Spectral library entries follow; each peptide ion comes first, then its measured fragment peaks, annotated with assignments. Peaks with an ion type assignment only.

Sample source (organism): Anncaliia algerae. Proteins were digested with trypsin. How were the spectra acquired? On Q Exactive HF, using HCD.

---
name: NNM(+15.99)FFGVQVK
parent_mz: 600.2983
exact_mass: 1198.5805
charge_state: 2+
data:
  - [101.07, 33.0, "Q immonium"]
  - [120.08, 57.7, "F immonium"]
  - [129.10, 89.8, "y1-H2O"]
  - [130.09, 51.9, "y1-NH3"]
  - [147.11, 88.1, "y1"]
  - [200.14, 29.7, "int VQ-CO"]
  - [212.07, 34.1, "b2-NH3"]
  - [228.13, 26.6, "int VQ"]
  - [229.09, 59.3, "b2"]
  - [246.18, 44.5, "y2"]
  - [285.16, 29.4, "int GVQ"]
  - [356.23, 41.5, "y3-H2O"]
  - [357.21, 42.4, "y3-NH3"]
  - [359.10, 24.0, "b3-NH3"]
  - [374.24, 43.5, "y3"]
  - [376.13, 49.3, "b3"]
  - [530.33, 100.0, "y5"]
  - [677.39, 83.1, "y6"]
  - [824.46, 47.6, "y7"]
P(correct): 99%

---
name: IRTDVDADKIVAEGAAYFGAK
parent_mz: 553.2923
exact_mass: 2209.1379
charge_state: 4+
data:
  - [102.06, 31.7, "E immonium"]
  - [120.08, 78.3, "F immonium"]
  - [129.10, 94.5, "y1-H2O"]
  - [130.09, 20.9, "y1-NH3"]
  - [136.08, 100.0, "Y immonium"]
  - [147.11, 45.0, "y1"]
  - [218.15, 18.1, "y2"]
  - [275.17, 55.7, "y3"]
  - [368.16, 14.5, "int YFG"]
  - [422.24, 97.8, "y4"]
  - [486.27, 30.6, "b4"]
  - [555.30, 18.6, "b10-H2O^2"]
  - [564.30, 25.1, "b10^2"]
  - [585.31, 55.7, "y5"]
  - [613.83, 15.3, "b11^2"]
  - [656.34, 70.0, "y6"]
  - [700.36, 19.2, "b6"]
  - [784.39, 30.6, "y8"]
  - [886.43, 51.3, "b8"]
P(correct): 99%